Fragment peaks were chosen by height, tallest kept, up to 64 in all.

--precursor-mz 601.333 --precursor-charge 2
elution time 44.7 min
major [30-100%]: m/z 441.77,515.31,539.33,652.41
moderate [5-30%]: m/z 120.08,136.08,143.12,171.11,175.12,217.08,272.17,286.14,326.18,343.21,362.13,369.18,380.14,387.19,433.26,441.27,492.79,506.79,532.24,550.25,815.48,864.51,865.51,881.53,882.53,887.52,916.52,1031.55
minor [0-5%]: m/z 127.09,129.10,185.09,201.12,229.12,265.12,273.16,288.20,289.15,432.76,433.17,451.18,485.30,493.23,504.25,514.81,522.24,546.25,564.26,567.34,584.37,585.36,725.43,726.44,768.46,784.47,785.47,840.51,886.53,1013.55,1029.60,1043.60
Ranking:
- AVDTYIPVPAR [confident]
Modifications: none
Chemical formula: C55H88N14O16
Monoisotopic mass: 1200.6503 Da
Cleavages seen: 7 of 10
Order not fixed by the main ion series: A1-V2, P7-V8, P9-A10
Peaks accounted for:
539.33 y5
652.41 y6
143.12 a2
171.11 b2
1031.55 y9
815.48 y7
916.52 y8
343.21 y3
362.13 internal DTY-H2O
175.12 y1
326.18 y3-NH3
532.24 b5-H2O
369.18 b4-H2O
387.19 b4
136.08 Y immonium
286.14 b3
217.08 internal DT
550.25 b5
380.14 internal DTY
265.12 internal TY
493.23 internal DTYI

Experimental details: Derived from Homo sapiens. Method used for fragmentation: HCD.